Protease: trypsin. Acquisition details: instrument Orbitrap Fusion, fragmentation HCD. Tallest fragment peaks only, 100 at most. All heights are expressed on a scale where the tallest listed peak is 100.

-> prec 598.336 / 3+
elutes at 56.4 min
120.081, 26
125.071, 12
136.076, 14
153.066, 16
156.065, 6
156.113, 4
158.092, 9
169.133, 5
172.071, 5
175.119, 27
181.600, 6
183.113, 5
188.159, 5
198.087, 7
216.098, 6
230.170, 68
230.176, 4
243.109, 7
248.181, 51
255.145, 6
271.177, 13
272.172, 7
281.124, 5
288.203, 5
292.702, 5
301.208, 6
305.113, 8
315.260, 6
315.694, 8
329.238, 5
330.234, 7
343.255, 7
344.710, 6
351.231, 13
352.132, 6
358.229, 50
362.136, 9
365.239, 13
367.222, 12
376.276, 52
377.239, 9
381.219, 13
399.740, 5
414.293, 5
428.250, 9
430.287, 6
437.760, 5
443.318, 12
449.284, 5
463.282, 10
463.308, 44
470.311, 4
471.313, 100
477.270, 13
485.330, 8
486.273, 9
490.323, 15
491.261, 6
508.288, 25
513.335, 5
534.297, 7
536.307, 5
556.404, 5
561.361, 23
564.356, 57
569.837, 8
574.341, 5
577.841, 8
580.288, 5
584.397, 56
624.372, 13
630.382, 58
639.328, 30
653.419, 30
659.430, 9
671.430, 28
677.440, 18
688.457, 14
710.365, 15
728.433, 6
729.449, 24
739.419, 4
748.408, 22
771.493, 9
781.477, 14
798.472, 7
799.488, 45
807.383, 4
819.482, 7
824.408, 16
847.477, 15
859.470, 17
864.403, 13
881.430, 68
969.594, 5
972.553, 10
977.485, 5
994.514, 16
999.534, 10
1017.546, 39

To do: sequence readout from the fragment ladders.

A precursor at m/z 598.336 with charge 3+ means a neutral mass of 1791.986 Da.

The y series is read from the C-terminus and starts from water plus a proton (19.018):
y1 175.119: +156.101 = R
y2 288.203: +113.084 = L/I
y4 508.288: +220.085 = perhaps G + Y (order unknown)
y5 639.328: +131.040 = M
y6 710.365: +71.037 = A
y7 824.408: +114.043 = N
y8 881.430: +57.022 = G
y9 994.514: +113.084 = L/I
From the last y ion to the intact peptide (MH+): 798.48 = an unassigned stretch

b series from the N-terminal end, starting value H+ (1.007):
b1 358.229: +357.222 = Q with the terminal +229.16
b2 471.313: +113.084 = L/I
b3 584.397: +113.084 = L/I
b4 671.430: +87.033 = S
b5 799.488: +128.058 = Q
b7 969.594: +170.106 = perhaps A + V, or G + L/I (order unknown)

These singly charged ions give only part of the sequence: [TMT6plex]-QLLSQLGNAM[gap 220.085]LR. L = Leu or Ile.

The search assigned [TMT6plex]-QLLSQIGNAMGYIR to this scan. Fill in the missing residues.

GY weighs 220.085, for the gap of 220.085.
Its calculated mass is 1791.987 Da, and the precursor gives 1791.986.

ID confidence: firm
Fragment assignments: 136.076 [immonium Y], 158.092 [y1-NH3+], 175.119 [y1+], 230.170 [whole tag], 243.109 [GNA internal], 271.177 [y2-NH3+], 288.203 [y2+], 330.234 [a1+], 352.132 [MGY internal], 358.229 [b1+], 443.318 [a2+], 471.313 [b2+], 491.261 [y4-NH3+], 508.288 [y4+], 556.404 [a3+], 584.397 [b3+], 639.328 [y5+], 653.419 [b4-H2O+], 671.430 [b4+], 710.365 [y6+], 771.493 [a5+], 781.477 [b5-H2O+], 799.488 [b5+], 807.383 [y7-NH3+], 824.408 [y7+], 864.403 [y8-NH3+], 881.430 [y8+], 969.594 [b7+], 977.485 [y9-NH3+], 994.514 [y9+]